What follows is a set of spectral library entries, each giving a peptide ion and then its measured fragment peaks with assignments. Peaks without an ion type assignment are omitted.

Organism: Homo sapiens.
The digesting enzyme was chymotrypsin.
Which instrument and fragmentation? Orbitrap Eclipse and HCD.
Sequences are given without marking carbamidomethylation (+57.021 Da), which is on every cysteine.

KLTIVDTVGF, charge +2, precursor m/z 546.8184
  120.080   570 Imm-F
  166.086   1000 y1
  205.097   748 y2-H2O
  223.107   721 y2
  240.135   106 internal TVG-H2O
  258.145   65 internal TVG
  314.208   110 internal TIV
  555.389   135 b5
  670.416   147 b6
  753.450   248 b7-H2O
  771.464   401 b7
  852.518   150 b8-H2O
  870.526   235 b8
  927.544   105 b9
Confidence: 0.99

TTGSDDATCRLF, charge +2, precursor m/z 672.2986
  120.080   96 Imm-F
  133.042   33 Imm-C(cam)
  159.076   80 internal TG
  166.086   50 y1
  175.107   353 a2
  185.092   129 b2-H2O
  203.102   246 b2
  242.113   125 b3-H2O
  435.272   69 y3
  595.304   155 y4
  696.349   337 y5
  767.389   402 y6
  882.413   379 y7
  997.441   260 y8
  1084.474   255 y9
  1123.480   71 y10-H2O
  1141.494   1000 y10
  1224.524   35 y11-H2O
  1242.541   82 y11
Confidence: 0.99

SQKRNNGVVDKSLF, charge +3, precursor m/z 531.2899
  120.080   822 Imm-F
  166.086   1000 y1
  173.128   625 internal SL-CO
  201.123   348 internal SL
  216.097   661 b2
  244.129   455 internal DK
  279.170   360 y2
  384.201   208 b7-H2O++
  393.203   243 b7++
  430.230   298 internal VDKS
  434.229   354 b8-NH3++
  442.742   588 b8++
  492.273   248 b9++
  494.294   276 y4
  549.790   757 b10++
  609.322   412 y5
  613.837   306 b11++
  614.337   443 b5
  648.345   300 b12-H2O++
  657.351   681 b12++
  688.887   260 y12++
  690.391   791 y6-H2O
  708.391   640 y6
  785.411   327 b7
  856.475   274 a8
  884.470   650 b8
  983.534   302 b9
  1098.564   402 b10
Confidence: 0.99